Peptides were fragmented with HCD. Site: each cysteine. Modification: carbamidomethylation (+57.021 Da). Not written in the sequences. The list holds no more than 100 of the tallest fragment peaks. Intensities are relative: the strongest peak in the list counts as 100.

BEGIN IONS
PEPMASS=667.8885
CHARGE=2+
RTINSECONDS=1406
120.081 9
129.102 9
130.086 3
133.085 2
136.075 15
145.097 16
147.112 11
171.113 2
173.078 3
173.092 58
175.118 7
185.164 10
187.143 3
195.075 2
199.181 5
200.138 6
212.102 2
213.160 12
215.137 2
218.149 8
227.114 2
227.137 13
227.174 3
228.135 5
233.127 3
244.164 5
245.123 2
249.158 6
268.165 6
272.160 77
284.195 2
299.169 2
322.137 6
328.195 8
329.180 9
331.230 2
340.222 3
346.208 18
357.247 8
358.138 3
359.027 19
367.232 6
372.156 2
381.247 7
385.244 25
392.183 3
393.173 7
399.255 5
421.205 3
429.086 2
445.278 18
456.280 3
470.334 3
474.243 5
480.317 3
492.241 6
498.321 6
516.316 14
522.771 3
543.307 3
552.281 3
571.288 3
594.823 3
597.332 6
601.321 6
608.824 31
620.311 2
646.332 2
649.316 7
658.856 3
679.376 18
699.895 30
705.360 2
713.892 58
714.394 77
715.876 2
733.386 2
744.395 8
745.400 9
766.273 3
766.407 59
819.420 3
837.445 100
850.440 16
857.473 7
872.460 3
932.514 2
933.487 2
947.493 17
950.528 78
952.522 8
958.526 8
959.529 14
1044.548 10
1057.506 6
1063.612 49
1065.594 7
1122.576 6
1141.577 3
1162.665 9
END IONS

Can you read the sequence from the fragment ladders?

Precursor m/z 667.8885, charge 2+, neutral mass 1333.762 Da.

y ladder, starting at 19.018 for water plus a proton, read from the C-terminus:
y1 147.112: +128.094 = K
y2 218.149: +71.037 = A
y3 346.208: +128.059 = Q
y4 445.278: +99.070 = V
y5 516.316: +71.038 = A
y6 679.376: +163.060 = Y
y7 766.407: +87.031 = S
y8 837.445: +71.038 = A
y9 950.528: +113.083 = L/I
y10 1063.612: +113.084 = L/I
Step from the final y ion to the whole peptide (MH+): 271.16 = a gap that this step does not resolve

b-ion ladder, read starting at the N-terminus, from a single proton (1.007):
b2 173.092: +172.085 = a mass that would fit A + T
b3 272.160: +99.068 = V
b4 385.244: +113.084 = L/I

Putting the steps together: <172.085>VLLASYAVQAK. This is not a full sequence. Mass does not tell L from I, so L stands for either.

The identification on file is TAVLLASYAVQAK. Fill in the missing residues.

- TA: calculated 172.085, observed 172.085
Whole peptide: calculated 1333.761 Da, measured 1333.762.

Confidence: 99%
Marked peaks:
y1-H2O	129.102
y1-NH3	130.086
Imm-Y	136.075
a2	145.097
y1	147.112
AV internal	171.113
b2	173.092
VL-CO internal	185.164
LL-CO internal	199.181
y2-H2O	200.138
VL internal	213.160
y2	218.149
LL internal	227.174
VQ internal	228.135
a3	244.164
b3	272.160
AVL internal	284.195
AVQ internal	299.169
ASY internal	322.137
y3-H2O	328.195
y3-NH3	329.180
y3	346.208
a4	357.247
b4-H2O	367.232
b4	385.244
ASYA internal	393.173
SYAV internal	421.205
y4	445.278
b5-H2O	480.317
y5	516.316
y6	679.376
y7	766.407
y8	837.445
y9-H2O	932.514
y9	950.528
y10	1063.612